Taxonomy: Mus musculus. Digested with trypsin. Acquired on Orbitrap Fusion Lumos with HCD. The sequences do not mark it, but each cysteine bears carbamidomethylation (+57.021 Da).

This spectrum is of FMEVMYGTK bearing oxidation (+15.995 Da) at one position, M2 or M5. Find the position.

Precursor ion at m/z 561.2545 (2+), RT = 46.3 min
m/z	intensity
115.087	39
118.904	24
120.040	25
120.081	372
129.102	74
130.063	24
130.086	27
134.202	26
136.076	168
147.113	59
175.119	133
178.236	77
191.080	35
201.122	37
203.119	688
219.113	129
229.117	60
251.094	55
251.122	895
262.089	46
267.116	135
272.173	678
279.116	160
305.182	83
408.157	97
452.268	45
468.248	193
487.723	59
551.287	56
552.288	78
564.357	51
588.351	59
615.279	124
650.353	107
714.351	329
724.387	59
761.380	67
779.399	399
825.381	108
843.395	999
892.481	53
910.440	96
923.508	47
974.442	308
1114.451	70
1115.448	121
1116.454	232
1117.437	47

Take b2 at 279.116, y6 at 714.351 and y7 at 843.395: this evidence fits M5 and not M2. The site is M5, and the peptide is written FMEVM(ox)YGTK.

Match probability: 99%
Assignments:
| m/z | ion |
|---|---|
| 147.11 | y1 |
| 305.18 | y3 |
| 468.25 | y4 |
| 615.28 | y5 |
| 714.35 | y6 |
| 843.40 | y7 |
| 974.44 | y8 |
| 487.72 | y8(2+) |
| 279.12 | b2 |
| 408.16 | b3 |
| 129.10 | y1-H2O |
| 130.09 | y1-NH3 |
| 551.29 | y5-CH4SO |
| 650.35 | y6-CH4SO |
| 779.40 | y7-CH4SO |
| 825.38 | y7-H2O |
| 910.44 | y8-CH4SO |
| 251.12 | a2 |
| 201.12 | int. EV-CO |
| 229.12 | int. EV |
| 120.08 | F immonium |
| 136.08 | Y immonium |